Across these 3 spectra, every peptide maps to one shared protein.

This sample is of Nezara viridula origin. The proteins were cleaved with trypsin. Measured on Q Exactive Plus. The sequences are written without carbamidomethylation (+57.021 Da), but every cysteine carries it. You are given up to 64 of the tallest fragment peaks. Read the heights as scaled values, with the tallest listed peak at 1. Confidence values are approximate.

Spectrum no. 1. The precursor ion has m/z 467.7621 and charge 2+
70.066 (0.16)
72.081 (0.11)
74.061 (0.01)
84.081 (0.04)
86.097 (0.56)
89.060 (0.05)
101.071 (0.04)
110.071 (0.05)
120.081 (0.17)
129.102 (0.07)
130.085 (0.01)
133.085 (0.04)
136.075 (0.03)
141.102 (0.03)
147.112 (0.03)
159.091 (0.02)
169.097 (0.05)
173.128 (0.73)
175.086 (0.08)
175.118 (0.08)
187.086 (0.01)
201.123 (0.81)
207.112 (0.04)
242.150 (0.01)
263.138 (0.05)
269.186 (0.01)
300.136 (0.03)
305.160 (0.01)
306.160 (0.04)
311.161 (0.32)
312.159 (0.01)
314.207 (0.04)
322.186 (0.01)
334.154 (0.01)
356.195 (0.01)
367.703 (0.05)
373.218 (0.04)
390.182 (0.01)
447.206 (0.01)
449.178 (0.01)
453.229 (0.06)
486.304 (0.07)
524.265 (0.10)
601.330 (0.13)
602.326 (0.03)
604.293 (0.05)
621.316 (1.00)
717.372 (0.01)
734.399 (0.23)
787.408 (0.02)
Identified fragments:
70.07 P immonium
72.08 V immonium
74.06 a1
86.10 L/I immonium
120.08 F immonium
141.10 internal PA-CO
169.10 internal PA
173.13 a2
175.12 y1
201.12 b2
300.14 internal PAM
305.16 y2-NH3
311.16 y5²⁺
314.21 b3
322.19 y2
367.70 y6²⁺
447.21 internal PAMF
453.23 y3
524.27 y4
604.29 y5-NH3
621.32 y5
717.37 y6-NH3
734.40 y6
Assignment: TVIPAMFR (0.99)

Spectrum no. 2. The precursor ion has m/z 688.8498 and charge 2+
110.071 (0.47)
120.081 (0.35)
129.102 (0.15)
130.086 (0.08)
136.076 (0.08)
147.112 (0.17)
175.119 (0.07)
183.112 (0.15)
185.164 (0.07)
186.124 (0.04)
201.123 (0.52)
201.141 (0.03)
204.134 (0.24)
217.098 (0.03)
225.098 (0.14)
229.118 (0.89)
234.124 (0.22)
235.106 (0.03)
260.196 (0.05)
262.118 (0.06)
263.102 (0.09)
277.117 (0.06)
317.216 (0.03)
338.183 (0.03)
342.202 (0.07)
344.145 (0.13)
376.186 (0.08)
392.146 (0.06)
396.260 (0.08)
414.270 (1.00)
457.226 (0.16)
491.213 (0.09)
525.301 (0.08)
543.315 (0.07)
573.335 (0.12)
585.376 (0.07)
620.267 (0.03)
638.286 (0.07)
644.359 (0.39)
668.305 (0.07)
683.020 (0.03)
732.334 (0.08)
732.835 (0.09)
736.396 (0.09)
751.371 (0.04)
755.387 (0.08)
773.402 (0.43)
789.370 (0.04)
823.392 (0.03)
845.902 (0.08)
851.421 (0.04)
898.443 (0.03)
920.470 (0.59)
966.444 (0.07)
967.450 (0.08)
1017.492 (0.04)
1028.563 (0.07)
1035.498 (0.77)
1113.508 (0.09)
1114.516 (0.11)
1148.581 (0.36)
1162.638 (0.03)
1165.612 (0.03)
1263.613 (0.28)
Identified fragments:
120.08 F immonium
129.10 y1-H2O
130.09 y1-NH3
147.11 y1
186.12 y2-H2O
201.12 a2
204.13 y2
229.12 b2
235.11 internal DF-CO
263.10 internal DF
277.12 internal FE
317.22 y3
342.20 b3
344.15 internal DID
376.19 internal IDF
392.15 internal DFE
396.26 y4-H2O
414.27 y4
457.23 b4
491.21 internal DIDF
525.30 y5-H2O
543.32 y5
644.36 y6
755.39 y7-H2O
773.40 y7
920.47 y8
1017.49 y9-H2O
1035.50 y9
1148.58 y10
1263.61 y11
Assignment: IDIDFETEPLGK (0.99)

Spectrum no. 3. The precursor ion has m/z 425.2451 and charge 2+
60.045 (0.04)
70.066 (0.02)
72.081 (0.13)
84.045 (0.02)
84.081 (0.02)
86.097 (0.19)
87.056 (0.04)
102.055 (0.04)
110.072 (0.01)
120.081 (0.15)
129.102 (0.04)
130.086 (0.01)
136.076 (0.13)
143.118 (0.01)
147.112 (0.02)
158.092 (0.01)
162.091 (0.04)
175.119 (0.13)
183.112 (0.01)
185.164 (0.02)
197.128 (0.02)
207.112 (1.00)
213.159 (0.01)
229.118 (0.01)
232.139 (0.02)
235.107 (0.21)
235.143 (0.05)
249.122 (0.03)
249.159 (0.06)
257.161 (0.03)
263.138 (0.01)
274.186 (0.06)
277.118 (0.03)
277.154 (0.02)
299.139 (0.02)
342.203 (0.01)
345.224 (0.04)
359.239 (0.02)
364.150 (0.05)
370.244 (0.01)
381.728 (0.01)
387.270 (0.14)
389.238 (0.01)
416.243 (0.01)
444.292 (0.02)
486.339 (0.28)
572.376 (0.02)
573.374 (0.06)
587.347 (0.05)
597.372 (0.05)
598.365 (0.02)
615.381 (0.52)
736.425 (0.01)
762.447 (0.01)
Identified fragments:
60.05 a1
72.08 V immonium
84.05 E-H2O immonium
86.10 L/I immonium
102.06 E immonium
120.08 F immonium
158.09 y1-NH3
175.12 y1
185.16 internal VL-CO
207.11 a2
213.16 internal VL
229.12 internal EV
235.11 b2
249.12 internal FE-CO
257.16 y2-NH3
274.19 y2
277.12 internal FE
342.20 internal EVL
364.15 b3
370.24 y3-NH3
381.73 y6²⁺
387.27 y3
416.24 precursor-H2O²⁺
486.34 y4
597.37 y5-H2O
615.38 y5
762.45 y6
Assignment: SFEVLVR (0.99)

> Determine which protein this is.
Cytoplasmic aconitate hydratase (NEZAVI_LOCUS1734, A0A9P0H2T1).

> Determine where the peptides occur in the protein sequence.
IDIDFETEPLGK (568-579), TVIPAMFR (605-612), SFEVLVR (860-866).

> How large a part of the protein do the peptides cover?
27 out of 891 residues (3%).